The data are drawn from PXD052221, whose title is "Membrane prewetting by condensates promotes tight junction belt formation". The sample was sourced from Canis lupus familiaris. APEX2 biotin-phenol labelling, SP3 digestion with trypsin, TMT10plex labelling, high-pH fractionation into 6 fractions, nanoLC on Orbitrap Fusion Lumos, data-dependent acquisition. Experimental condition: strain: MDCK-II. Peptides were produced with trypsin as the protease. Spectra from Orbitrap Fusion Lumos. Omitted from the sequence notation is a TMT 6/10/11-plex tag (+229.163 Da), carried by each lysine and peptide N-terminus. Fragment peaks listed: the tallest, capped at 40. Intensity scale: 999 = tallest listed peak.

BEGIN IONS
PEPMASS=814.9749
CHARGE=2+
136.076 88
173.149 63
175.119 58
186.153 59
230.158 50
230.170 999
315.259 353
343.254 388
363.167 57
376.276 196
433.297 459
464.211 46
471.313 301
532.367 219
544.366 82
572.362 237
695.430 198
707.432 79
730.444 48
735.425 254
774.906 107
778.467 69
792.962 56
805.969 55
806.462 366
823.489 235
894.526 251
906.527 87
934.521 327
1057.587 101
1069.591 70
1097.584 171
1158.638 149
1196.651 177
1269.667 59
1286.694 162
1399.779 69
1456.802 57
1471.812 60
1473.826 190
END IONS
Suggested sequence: IQTYAQYVGK (99%)
Mass error: +0.8 ppm
Matched intensity: 88%
Cleavages seen: 9 of 9
Residues the ladder does not order: none
Annotation: whole tag (230.170) | y2 (433.297) | b1 (343.254) | b5 (806.462) | a1 (315.259) | b6 (934.521) | b2 (471.313) | b4 (735.425) | y6 (894.526) | b3 (572.362) | y5 (823.489) | y3 (532.367) | y4 (695.430) | y1 (376.276) | b8 (1196.651) | b7 (1097.584) | y9 (1286.694) | y8 (1158.638) | y7 (1057.587) | immonium Y (136.076) | a6 (906.527) | a3 (544.366) | a4 (707.432) | a7 (1069.591) | a5 (778.467) | y9-NH3 (1269.667) | internal YAQ (363.167) | parent-H2O++ (805.969) | internal QTYA (464.211)